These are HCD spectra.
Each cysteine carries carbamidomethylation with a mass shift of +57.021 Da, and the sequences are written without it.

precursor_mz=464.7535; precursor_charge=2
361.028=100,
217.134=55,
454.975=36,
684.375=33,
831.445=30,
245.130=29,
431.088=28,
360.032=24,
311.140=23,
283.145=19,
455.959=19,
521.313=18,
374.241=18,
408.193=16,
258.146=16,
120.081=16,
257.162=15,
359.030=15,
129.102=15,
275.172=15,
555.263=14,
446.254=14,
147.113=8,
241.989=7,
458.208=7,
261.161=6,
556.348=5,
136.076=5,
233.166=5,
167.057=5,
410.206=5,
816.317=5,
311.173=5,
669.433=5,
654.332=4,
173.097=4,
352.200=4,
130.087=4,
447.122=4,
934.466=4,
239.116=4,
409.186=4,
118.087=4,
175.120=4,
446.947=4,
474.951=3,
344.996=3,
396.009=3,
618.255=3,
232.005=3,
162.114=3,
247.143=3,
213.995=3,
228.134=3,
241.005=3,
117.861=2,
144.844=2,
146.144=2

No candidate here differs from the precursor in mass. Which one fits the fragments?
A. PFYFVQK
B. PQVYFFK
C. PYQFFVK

A fits best.

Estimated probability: 99%
Marked peaks: 217.134: a2; 684.375: y5; 831.445: y6; 245.130: b2; 311.140: int(FY); 283.145: int(FY-CO); 521.313: y4; 374.241: y3; 408.193: b3; 258.146: y2-NH3; 120.081: imm. F; 257.162: y2-H2O; 129.102: y1-H2O; 275.172: y2; 555.263: b4; 147.113: y1; 458.208: int(FYF); 261.161: y4^2; 136.076: imm. Y; 410.206: int(YFV); 654.332: b5; 130.087: y1-NH3; 247.143: int(FV); 228.134: int(VQ)